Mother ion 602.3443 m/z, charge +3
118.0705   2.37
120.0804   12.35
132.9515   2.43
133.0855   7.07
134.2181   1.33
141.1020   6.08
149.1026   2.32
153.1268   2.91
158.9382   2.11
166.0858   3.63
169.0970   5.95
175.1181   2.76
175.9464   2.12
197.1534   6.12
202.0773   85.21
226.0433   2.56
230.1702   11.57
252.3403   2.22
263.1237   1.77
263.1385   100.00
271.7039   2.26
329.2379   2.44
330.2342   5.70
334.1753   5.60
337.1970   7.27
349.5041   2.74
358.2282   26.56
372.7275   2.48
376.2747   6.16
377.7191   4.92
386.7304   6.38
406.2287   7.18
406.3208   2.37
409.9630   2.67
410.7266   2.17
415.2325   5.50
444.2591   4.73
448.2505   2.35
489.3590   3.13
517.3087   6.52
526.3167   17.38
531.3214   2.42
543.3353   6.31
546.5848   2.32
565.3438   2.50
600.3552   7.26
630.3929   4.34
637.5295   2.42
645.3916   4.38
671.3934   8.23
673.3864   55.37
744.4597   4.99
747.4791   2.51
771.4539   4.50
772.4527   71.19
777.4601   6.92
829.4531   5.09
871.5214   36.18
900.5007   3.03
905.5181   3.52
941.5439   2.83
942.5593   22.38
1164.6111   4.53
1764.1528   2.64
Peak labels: 175.1181 is y1 +R | 517.3087 is y4 +QTL | 630.3929 is y5 +L | 777.4601 is y6 +F | 905.5181 is y7 +Q | 329.2379 is b1 +(+229.16)-V | 543.3353 is b3 +VD | 600.3552 is b4 +G | 671.3934 is b5 +A | 829.4531 is b7 +TG | 900.5007 is b8 +A | 444.2591 is y7-H2O++ | 120.0804 is immonium F | 230.1702 is whole tag
Peptide: (+229.16)-VVDGATGAQFLQTLR [0.98]
Chemical formula: C77[13C]4H134N21[15N]O24 | Calculated mass: 1804.0046 Da | Mass error: +3.6 ppm | Precursor neutral mass: 1804.011 Da | Residues the ladder does not order: V2-D3, T6-G7, Q12-L14

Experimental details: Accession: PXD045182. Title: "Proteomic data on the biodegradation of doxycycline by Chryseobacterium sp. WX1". The specimen is from Chryseobacterium sp. P567. Recorded for this sample: strain: WX1; material: cells; time: 24 h; medium: doxycycline degradation medium. The digesting enzyme was trypsin. The spectra come from Orbitrap Exploris 480, and fragmentation was by HCD.